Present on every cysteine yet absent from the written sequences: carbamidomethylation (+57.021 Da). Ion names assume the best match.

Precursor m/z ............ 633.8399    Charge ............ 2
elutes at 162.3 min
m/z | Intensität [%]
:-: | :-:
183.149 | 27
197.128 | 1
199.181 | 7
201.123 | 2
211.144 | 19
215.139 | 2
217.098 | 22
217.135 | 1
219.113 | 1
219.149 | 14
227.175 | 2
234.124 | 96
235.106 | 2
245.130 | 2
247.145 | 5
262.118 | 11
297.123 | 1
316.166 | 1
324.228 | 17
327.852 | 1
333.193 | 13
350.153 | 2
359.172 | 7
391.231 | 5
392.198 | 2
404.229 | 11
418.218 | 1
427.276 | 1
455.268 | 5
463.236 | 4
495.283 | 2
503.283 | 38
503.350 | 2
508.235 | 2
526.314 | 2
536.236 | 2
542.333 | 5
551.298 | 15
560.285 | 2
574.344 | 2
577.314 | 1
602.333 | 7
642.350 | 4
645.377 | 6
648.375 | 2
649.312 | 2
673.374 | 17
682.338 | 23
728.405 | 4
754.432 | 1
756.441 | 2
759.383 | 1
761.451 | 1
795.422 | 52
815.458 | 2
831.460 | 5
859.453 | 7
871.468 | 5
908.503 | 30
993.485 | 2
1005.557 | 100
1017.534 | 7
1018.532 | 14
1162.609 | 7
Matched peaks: 183.15 = internal PL-CO, 199.18 = internal LL-CO, 211.14 = internal PL, 217.14 = internal FP-CO, 219.11 = internal FA, 227.18 = internal LL, 234.12 = a2, 245.13 = internal FP, 262.12 = b2, 316.17 = y2-NH3, 324.23 = internal PLL, 333.19 = y2, 350.15 = internal MFA, 359.17 = b3, 392.20 = internal LMF, 404.23 = y3, 455.27 = internal PLLM, 463.24 = internal LMFA, 503.28 = y8(2+), 536.24 = internal MFAW, 551.30 = y4, 602.33 = internal PLLMF, 673.37 = internal PLLMFA, 682.34 = y5, 795.42 = y6, 908.50 = y7, 1005.56 = y8
ID: NFPLLMFAWK - confident
Molecular formula: C64H91N13O12S
Monoisotopic mass: 1265.6631 Da
Mass error: +1.7 ppm
Organism: Homo sapiens
Neutral mass: 1265.665 Da

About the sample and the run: Biological source: Homo sapiens. Recorded for this sample: run type: fraction series; material: cell lysate tryptic digest; method: 2D SCX-RP UHPLC-MS/MS, long gradients; fraction: SCX 50 mM salt step. Fragmentation was carried out by HCD.